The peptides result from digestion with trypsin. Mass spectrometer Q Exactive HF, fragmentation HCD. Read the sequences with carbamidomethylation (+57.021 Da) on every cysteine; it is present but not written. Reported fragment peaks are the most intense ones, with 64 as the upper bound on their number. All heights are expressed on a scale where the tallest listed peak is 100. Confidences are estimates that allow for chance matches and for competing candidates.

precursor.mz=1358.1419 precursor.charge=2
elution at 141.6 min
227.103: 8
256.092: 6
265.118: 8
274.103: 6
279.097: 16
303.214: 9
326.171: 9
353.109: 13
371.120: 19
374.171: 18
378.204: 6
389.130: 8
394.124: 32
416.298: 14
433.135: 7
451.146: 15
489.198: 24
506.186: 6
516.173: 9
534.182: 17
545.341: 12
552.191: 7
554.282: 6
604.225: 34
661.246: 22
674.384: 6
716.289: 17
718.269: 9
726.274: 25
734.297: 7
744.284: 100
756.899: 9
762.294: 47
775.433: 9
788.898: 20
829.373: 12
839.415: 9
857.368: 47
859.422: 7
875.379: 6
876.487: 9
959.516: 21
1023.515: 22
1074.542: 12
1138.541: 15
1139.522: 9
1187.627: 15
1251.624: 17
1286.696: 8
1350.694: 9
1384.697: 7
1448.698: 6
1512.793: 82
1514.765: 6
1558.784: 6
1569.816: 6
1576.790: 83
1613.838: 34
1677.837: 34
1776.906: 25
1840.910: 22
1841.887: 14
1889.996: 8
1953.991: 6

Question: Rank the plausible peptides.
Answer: [Gln->pyro-Glu]-QVYDDGTLYTPEVLDM[Oxidation]TTEELRK (0.99)

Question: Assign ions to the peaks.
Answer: PE internal = 227.103, DGT-H2O internal = 256.092, YT internal = 265.118, DGT internal = 274.103, YD internal = 279.097, y2 = 303.214, PEV internal = 326.171, b3 = 374.171, TLY internal = 378.204, DDGT internal = 389.130, YDD internal = 394.124, y3 = 416.298, YDDG internal = 451.146, b4 = 489.198, y4 = 545.341, PEVLD internal = 554.282, b5 = 604.225, b6 = 661.246, y5 = 674.384, a7 = 734.297, b7-H2O = 744.284, y13-CH4SO²⁺ = 756.899, b7 = 762.294, y6 = 775.433, y13²⁺ = 788.898, y14²⁺ = 839.415, b8-H2O = 857.368, b8 = 875.379, y8-CH4SO = 959.516, y8 = 1023.515, y9-CH4SO = 1074.542, y9 = 1138.541, y10-CH4SO = 1187.627, y10 = 1251.624, y11-CH4SO = 1286.696, y11 = 1350.694, y13-CH4SO = 1512.793, y13-H2O = 1558.784, y13 = 1576.790, y14-CH4SO = 1613.838, y14 = 1677.837, y15-CH4SO = 1776.906, y15 = 1840.910, y16-CH4SO = 1889.996, y16 = 1953.991